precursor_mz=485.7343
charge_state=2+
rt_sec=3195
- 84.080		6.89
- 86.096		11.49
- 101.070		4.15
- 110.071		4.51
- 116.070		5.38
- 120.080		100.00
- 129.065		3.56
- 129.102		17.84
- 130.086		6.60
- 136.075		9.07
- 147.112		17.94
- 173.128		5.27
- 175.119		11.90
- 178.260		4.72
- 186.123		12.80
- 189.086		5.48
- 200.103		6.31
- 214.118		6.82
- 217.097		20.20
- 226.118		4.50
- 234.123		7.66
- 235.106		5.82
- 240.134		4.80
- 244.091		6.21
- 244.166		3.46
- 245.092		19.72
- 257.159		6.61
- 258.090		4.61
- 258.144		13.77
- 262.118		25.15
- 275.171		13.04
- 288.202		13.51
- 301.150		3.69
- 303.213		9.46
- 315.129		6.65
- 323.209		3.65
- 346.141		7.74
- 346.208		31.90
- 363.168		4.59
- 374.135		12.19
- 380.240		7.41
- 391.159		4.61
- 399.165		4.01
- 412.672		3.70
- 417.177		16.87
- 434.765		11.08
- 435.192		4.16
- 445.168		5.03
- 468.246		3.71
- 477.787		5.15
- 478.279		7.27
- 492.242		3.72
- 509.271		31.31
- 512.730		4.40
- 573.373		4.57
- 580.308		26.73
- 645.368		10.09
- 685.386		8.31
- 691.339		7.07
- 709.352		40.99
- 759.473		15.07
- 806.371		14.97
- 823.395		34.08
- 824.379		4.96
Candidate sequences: {"FNEAYAQK": "99%"}
Chemical formula: C44H63N11O14
Calculated monoisotopic mass: 969.4556 Da
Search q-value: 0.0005
Neutral mass: 969.454 Da
Fragment annotation: 84.080 (imm K-NH3), 101.070 (imm Q), 120.080 (imm F), 129.102 (y1-H2O), 130.086 (y1-NH3), 136.075 (imm Y), 147.112 (y1), 200.103 (internal AQ), 234.123 (a2), 235.106 (internal AY), 244.091 (internal NE), 245.092 (b2-NH3), 257.159 (y2-H2O), 258.144 (y2-NH3), 262.118 (b2), 275.171 (y2), 315.129 (internal NEA), 346.208 (y3), 363.168 (a3), 374.135 (b3-NH3), 391.159 (b3), 445.168 (b4-NH3), 492.242 (y4-NH3), 509.271 (y4), 580.308 (y5), 691.339 (y6-H2O), 709.352 (y6), 806.371 (y7-NH3), 823.395 (y7)

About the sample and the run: Yeast (Saccharomyces cerevisiae) strains expressing HA-tagged Tom40 or a Tom40-18 variant were compared with a pdr5-deletion strain carrying the empty p426-ADH vector, four replicates each. The design likely probes proteins associated with the mitochondrial outer membrane translocase Tom40. Experimental condition: organism: Saccharomyces cerevisiae. Protein cleavage by trypsin. These are HCD spectra.